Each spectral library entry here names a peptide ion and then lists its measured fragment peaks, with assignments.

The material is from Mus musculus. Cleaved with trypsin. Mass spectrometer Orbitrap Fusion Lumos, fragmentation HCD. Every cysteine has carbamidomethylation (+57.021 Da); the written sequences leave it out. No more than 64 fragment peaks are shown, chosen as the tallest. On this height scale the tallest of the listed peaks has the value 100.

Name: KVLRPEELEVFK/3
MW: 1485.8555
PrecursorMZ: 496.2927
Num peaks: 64
120.080 56 immonium F
129.101 80 y1-H2O
130.085 30 y1-NH3
136.075 7
146.063 8
147.112 39 y1
173.483 12
173.501 33
175.118 15
178.052 13
183.149 15
185.164 12
199.179 12
201.123 22
211.008 21
213.004 20
229.117 25
251.149 9
255.144 8
261.089 8
269.135 100
276.170 7 y2-H2O
294.181 33 y2
322.039 13
350.217 12
374.177 10
390.249 30
393.249 10 y3
425.216 10
452.224 24
474.780 11 b8-NH3++
490.618 32 precursor-NH3+++
490.951 40 precursor-NH3+++ M+1
529.346 27
533.285 9
539.303 24 b9-NH3++
544.274 14
547.816 26 b9++
565.310 43
588.840 7 b10-NH3++
597.849 8
601.335 9
630.354 78 y10++
642.432 22
662.367 8 b11-NH3++
670.341 11
679.890 96 y11++
680.391 98 y11++ M+1
684.880 7
685.380 9
750.362 11
775.397 15
779.494 12
809.335 9
835.465 9 b7-NH3
867.461 19
938.534 7
966.529 45
990.509 9 y8
1065.602 20
1077.605 14 b9-NH3
1094.624 19 b9
1193.693 8 b10
1212.666 8
Chance of being right: 0.99